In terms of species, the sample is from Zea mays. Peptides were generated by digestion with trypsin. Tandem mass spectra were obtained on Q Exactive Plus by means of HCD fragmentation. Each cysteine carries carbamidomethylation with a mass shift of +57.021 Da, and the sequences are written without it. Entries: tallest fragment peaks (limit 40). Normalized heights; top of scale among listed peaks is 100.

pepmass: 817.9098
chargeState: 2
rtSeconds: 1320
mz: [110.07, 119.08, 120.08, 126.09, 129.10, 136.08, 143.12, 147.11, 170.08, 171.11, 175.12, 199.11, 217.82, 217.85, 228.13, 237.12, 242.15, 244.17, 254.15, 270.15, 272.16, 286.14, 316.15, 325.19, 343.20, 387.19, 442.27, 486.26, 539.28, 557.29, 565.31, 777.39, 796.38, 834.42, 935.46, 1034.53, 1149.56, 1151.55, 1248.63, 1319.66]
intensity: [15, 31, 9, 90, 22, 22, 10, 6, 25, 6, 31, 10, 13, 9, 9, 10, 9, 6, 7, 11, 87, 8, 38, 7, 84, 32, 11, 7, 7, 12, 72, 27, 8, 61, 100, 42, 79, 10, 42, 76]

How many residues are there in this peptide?
Length: 15 residues.

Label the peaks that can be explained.
175.12 (y1), 565.31 (y5), 777.39 (y7), 834.42 (y8), 935.46 (y9), 1034.53 (y10), 1149.56 (y11), 1248.63 (y12), 1319.66 (y13), 316.15 (b2), 387.19 (b3), 486.26 (b4), 143.12 (internal AV-CO), 171.11 (internal AV), 286.14 (internal K[+86.0004]A), 120.08 (F immonium)

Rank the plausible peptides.
1) TK[+86.0004]AVDVTGPDGSFVR (99%)

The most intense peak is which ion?
m/z 935.46 = y9; the last 9 residues (TGPDGSFVR), charge 1+.

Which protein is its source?
Proteasome subunit beta type-6 (B4FNK1), residues 65 to 79 (not unique: other genes encoding it, 5).

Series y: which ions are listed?
y1, y5, y7, y8, y9, y10, y11, y12 and y13.